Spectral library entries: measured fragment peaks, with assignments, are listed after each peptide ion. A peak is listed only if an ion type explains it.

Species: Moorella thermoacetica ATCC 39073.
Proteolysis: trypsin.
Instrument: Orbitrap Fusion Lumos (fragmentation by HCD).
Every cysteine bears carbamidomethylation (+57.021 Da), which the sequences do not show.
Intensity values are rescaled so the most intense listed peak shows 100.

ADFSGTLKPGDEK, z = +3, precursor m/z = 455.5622
120.081 74 imm F
129.102 100 y1-H2O
130.087 25 y1-NH3
147.113 36 y1
159.077 31 a2
187.071 22 b2
258.145 42 y2-H2O
276.156 38 y2
399.153 9 int(PGDE)
472.760 12 y9^2+
516.276 31 y10^2+
527.249 15 y5-H2O
545.257 81 y5
589.812 15 y11^2+
647.325 12 y12^2+
673.357 17 y6
786.440 15 y7
944.511 16 y9
1031.543 15 y10
Est. probability: 99%

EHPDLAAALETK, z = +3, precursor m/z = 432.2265
110.071 13 imm H
129.102 31 y1-H2O
130.087 14 y1-NH3
143.082 13 int(AA)
147.113 27 y1
157.134 29 int(LA-CO)
185.129 15 int(LA)
213.087 30 int(PD)
215.139 9 int(LE-CO)
230.150 18 y2-H2O
239.113 7 a2
243.134 17 int(LE)
248.161 99 y2
249.098 49 b2-H2O
256.165 13 int(LAA)
267.109 96 b2
314.171 11 int(ALE)
326.172 30 int(PDL)
344.181 8 int(LET)
359.193 64 y3-H2O
377.203 36 y3
397.210 19 int(PDLA)
415.222 7 int(ALET)
461.178 39 b4-H2O
468.245 10 int(PDLAA)
479.188 61 b4
490.287 78 y4
561.325 90 y5
564.278 28 a5
574.261 23 b5-H2O
592.273 100 b5
632.362 85 y6
635.312 14 a6
645.298 15 b6-H2O
663.310 67 b6
703.400 11 y7
805.381 9 b8
Est. probability: 99%

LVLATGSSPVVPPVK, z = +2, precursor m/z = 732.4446
129.102 53 y1-H2O
130.087 18 y1-NH3
147.113 69 y1
185.165 34 a2
213.160 38 b2
326.247 12 b3
343.236 6 y3
422.280 6 y4-H2O
440.287 100 y4
539.358 6 y5
735.481 13 y7
966.569 15 y10
1067.614 29 y11
1138.653 15 y12
Est. probability: 99%